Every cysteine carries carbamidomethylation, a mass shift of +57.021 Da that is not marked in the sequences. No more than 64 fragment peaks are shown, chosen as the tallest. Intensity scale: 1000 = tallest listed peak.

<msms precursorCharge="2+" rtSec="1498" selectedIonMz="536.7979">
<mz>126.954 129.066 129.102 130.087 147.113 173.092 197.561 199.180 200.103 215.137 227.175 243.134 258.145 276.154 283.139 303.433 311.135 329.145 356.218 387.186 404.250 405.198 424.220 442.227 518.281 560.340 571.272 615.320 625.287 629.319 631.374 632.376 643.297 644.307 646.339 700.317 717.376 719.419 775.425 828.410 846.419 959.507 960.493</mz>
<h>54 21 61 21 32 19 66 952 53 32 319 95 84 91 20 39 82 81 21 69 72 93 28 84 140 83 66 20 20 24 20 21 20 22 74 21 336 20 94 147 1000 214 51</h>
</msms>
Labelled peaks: 147.113 y1+; 276.154 y2+; 405.198 y3+; 518.281 y4+; 646.339 y5+; 717.376 y6+; 846.419 y7+; 959.507 y8+; 227.175 b2+; 356.218 b3+; 129.102 y1-H2O+; 130.087 y1-NH3+; 258.145 y2-H2O+; 387.186 y3-H2O+; 629.319 y5-NH3+; 828.410 y7-H2O+; 199.180 a2+; 200.103 int AQ; 215.137 int LE-CO; 243.134 int LE; 311.135 int EAQ-H2O; 329.145 int EAQ; 442.227 int LEAQ
Possible sequences: {"LLEAQLEEK": 0.99}
Chemical formula: C47H81N11O17 | Calculated monoisotopic mass: 1071.5812 Da | Mass error: +0.1 ppm | Intensity explained: 84% | Bonds covered: 8 of 8 | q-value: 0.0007 | Observed mass: 1071.581 Da | Order taken from the database: none

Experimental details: Digestion protease: trypsin. Fragmented by HCD.